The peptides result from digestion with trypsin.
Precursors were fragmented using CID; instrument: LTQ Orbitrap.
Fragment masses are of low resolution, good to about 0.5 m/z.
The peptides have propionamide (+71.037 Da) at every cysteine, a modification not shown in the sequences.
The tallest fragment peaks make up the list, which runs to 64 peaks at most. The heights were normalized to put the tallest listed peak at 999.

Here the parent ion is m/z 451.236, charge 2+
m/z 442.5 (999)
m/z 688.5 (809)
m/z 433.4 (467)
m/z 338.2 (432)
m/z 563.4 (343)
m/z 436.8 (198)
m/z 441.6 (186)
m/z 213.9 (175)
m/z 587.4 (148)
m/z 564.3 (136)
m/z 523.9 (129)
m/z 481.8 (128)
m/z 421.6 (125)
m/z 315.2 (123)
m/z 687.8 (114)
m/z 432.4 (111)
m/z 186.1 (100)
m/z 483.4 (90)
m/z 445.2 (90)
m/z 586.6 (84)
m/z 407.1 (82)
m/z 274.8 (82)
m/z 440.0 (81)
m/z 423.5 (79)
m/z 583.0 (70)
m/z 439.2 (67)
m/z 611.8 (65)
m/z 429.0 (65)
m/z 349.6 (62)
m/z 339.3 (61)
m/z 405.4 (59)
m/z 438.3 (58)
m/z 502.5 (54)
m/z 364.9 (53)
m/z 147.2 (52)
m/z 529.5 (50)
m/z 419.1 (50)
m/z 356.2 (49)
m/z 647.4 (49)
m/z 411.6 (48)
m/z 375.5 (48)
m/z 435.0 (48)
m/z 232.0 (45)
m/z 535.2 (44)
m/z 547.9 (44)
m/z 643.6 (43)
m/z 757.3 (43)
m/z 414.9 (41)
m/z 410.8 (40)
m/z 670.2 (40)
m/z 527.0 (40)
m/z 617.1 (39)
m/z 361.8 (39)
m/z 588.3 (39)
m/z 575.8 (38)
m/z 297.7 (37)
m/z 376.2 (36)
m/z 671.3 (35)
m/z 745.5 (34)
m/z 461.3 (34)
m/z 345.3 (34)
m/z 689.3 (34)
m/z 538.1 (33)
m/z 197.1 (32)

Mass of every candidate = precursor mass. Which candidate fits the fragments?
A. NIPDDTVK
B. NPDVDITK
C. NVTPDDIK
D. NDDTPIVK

C

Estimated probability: 85%
What each peak is: {"442.5": "p-H2O²⁺", "688.5": "y6", "587.4": "y5", "315.2": "b3", "186.1": "a2", "147.2": "y1", "588.3": "y5 13C", "689.3": "y6 13C", "197.1": "b2-NH3"}